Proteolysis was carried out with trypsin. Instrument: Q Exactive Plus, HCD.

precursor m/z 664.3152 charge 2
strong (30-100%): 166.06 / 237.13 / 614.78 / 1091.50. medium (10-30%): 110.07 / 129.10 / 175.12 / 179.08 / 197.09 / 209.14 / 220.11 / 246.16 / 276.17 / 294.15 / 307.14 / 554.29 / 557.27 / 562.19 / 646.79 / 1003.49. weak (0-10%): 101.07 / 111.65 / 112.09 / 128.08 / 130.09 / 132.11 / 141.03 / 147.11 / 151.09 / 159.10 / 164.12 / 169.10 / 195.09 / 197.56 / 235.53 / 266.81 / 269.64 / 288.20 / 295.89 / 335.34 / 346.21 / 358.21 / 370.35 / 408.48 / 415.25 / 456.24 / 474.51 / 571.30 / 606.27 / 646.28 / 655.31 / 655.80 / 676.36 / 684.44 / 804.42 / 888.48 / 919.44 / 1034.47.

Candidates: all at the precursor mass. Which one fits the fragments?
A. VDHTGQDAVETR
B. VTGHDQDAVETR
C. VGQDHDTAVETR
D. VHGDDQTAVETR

Candidate D, VHGDDQTAVETR. Matched b and y ions by option: 4 for A, 3 for B, 4 for C and 10 for D.

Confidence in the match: near certain, 99%
Interpreted peaks: 175.12 [y1]; 276.17 [y2]; 676.36 [y6]; 804.42 [y7]; 919.44 [y8]; 1034.47 [y9]; 1091.50 [y10]; 614.78 [y11 2+]; 237.13 [b2]; 294.15 [b3]; 606.27 [y11-NH3 2+]; 209.14 [a2]; 655.31 [prec-H2O 2+]; 655.80 [prec-NH3 2+]; 195.09 [internal-HG]; 101.07 [Q immonium]; 110.07 [H immonium]; 112.09 [R-NH3 immonium]